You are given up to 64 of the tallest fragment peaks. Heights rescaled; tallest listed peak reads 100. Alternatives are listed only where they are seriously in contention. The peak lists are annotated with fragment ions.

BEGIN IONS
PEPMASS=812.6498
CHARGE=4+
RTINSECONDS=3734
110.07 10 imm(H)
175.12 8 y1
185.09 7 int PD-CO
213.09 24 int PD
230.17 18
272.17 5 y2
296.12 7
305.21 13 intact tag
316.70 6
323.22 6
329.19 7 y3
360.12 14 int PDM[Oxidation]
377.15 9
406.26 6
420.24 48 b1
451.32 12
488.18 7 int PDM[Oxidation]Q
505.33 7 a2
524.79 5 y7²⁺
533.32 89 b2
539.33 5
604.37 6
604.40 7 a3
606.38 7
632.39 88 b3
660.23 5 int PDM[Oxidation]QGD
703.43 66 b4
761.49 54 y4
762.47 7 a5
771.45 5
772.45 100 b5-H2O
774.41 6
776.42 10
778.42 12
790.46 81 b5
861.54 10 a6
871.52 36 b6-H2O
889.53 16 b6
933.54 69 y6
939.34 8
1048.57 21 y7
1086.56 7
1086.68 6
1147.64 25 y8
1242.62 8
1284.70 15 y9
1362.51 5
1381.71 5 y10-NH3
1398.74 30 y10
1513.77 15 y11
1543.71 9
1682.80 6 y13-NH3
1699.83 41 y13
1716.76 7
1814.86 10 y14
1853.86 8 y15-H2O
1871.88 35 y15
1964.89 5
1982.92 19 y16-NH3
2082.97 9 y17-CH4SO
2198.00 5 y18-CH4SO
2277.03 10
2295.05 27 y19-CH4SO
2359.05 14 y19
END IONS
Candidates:
- [TMTpro]-DLVASVPDM[Oxidation]QGDGEDNHVDGDK[TMTpro]GPR - 0.99
Modified residues: a TMTpro tag on the N-terminus, oxidation on M9 and a TMTpro tag on K22
Monoisotopic mass: 3246.5708 Da
Intensity explained: 85%
Cleavages seen: 19 of 24
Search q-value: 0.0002
Taxon: Mus musculus
Order not shown by the fragments: P7-Q10, G13-E14, G20-D21

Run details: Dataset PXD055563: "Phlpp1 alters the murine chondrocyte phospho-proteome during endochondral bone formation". Sample origin: Mus musculus. The peptides come from proteins digested with trypsin. Data were collected on Orbitrap Fusion Lumos.